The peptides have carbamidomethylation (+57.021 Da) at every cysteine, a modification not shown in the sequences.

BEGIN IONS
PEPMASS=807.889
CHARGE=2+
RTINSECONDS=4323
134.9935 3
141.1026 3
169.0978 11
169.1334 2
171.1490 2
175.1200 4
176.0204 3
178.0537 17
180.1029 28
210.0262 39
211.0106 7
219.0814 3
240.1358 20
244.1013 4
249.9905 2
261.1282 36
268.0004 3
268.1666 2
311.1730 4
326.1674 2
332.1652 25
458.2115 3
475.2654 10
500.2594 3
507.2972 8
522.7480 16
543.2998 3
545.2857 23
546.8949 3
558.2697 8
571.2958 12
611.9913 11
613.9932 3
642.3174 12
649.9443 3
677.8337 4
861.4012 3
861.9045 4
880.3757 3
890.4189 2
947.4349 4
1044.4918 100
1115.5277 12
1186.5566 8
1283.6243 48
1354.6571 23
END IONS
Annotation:
  175.12 y1 +R
  475.27 y4 +QTA
  890.42 y8
  947.43 y9 +G
  1044.49 y10 +P
  522.75 y10(2+)
  1115.53 y11 +A
  558.27 y11(2+)
  1186.56 y12 +A
  1283.62 y13 +P
  642.32 y13(2+)
  1354.66 y14 +A
  677.83 y14(2+)
  261.13 b2 +IM(+15.99)
  332.17 b3 +A
  500.26 b5 +PA
  571.30 b6 +A
  268.17 b3-64
  507.30 b6-64
  543.30 a6
  141.10 int(AP-28)
  169.10 int(AP)
  219.08 int(M(+15.99)A)
  240.14 int(APA)
  311.17 int(APAA)
Best match: IM(+15.99)APAAPGGGWDQTAR (confidence 99%)
PTMs: oxidation on M2; Elemental formula: C69H107N21O22S; Theoretical neutral mass: 1613.7620 Da; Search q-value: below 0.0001; Residues the ladder does not order: I1-M2, G9-D12, Q13-A15

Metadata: Proteolysis was carried out with trypsin. The instrument used was Q Exactive.